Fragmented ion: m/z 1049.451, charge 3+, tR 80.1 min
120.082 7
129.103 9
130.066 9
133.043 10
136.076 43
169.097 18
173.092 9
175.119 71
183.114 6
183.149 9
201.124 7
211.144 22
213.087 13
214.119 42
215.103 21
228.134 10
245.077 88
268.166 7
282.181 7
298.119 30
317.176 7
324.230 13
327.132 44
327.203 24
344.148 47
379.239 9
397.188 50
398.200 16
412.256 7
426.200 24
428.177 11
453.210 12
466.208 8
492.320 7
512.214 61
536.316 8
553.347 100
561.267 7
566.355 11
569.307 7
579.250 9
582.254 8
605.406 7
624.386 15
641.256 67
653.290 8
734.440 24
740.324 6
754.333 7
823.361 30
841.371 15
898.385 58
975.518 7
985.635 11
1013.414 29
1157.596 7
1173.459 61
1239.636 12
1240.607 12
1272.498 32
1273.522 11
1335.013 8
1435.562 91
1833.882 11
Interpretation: (-17.03)-QWVDEVTALC(+57.02)TPDNVYVC(+57.02)DGSTAEYDR
Certainty: 99%
Next best: none found
Modified residues: cyclisation to pyroglutamate on the N-terminus, carbamidomethylation on C10 and carbamidomethylation on C18
Theoretical neutral mass: 3145.3281 Da
Explained intensity: 69%
Bonds covered: 16 of 26
From protein: Phosphoenolpyruvate carboxykinase [GTP] (pckG, A0AA87NJW4)
Location: 13-39
Fragment assignments: 1435.562 (y12+), 245.077 (int. DE), 175.119 (y1+), 641.256 (b5+), 512.214 (b4+), 1173.459 (y10+), 898.385 (y8+), 397.188 (b3+), 344.148 (int. VDE), 327.132 (int. PDN), 136.076 (immonium Y), 214.119 (int. NV), 1272.498 (y11+), 298.119 (b2+), 823.361 (b7-H2O+), 1013.414 (y9+), 426.200 (int. PDNV), 215.103 (int. VD), 841.371 (b7+), 213.087 (int. PD), 453.210 (y3+), 428.177 (int. TPDN), 133.043 (immonium C(cam)), 173.092 (int. TA), 653.290 (y5+), 582.254 (y4+), 201.124 (int. VT), 754.333 (y6+), 183.114 (int. VT-H2O), 740.324 (b6+)

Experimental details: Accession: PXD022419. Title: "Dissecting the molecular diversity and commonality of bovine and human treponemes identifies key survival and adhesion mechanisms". Sample details: material: cell pellet. Cleaved with trypsin. Data were collected on Q Exactive.